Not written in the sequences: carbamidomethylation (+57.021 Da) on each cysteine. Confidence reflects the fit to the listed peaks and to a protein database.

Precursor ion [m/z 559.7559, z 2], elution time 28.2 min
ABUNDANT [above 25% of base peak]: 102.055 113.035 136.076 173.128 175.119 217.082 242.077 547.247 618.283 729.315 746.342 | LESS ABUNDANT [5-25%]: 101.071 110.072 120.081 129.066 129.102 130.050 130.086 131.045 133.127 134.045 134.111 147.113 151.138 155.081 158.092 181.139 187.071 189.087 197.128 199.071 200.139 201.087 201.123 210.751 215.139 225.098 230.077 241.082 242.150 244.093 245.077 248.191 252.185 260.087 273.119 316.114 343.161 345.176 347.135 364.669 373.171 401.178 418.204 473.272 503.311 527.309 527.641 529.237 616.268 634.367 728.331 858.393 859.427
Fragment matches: y5 = 618.283 | y6 = 746.342 | b2-H2O = 242.077 | imm E = 102.055 | y1 = 175.119 | y6-NH3 = 729.315 | y4 = 547.247 | y7 = 859.427 | b2 = 260.087 | y6-H2O = 728.331 | y3 = 418.204 | imm Q = 101.071 | internal-IQ = 242.150 | y6-H2O²⁺ = 364.669 | internal-QD = 244.093 | b3 = 373.171 | a3 = 345.176 | y1-NH3 = 158.092 | internal-AE = 201.087 | y3-NH3 = 401.178 | b1 = 131.045 | y4-H2O = 529.237 | y2-NH3 = 273.119
Ranking:
1. [+43.0058]-SEIQAEQDR, very high, 99%
Chemical formula: C43H71N15O20 | Error: -2.4 ppm | Bond coverage: 7 of 8 | Source protein: MICOS complex subunit MIC60 (IMMT, Q16891) | Position in protein: 458-466

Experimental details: The sample analysed here came from Homo sapiens. Sample conditions: material: T lymphocyte nuclei; extract: TiO2 phosphopeptide enrichment; silac mix: resting vs IL-2 stimulated 5 min. Digested with trypsin. Ions fragmented via HCD.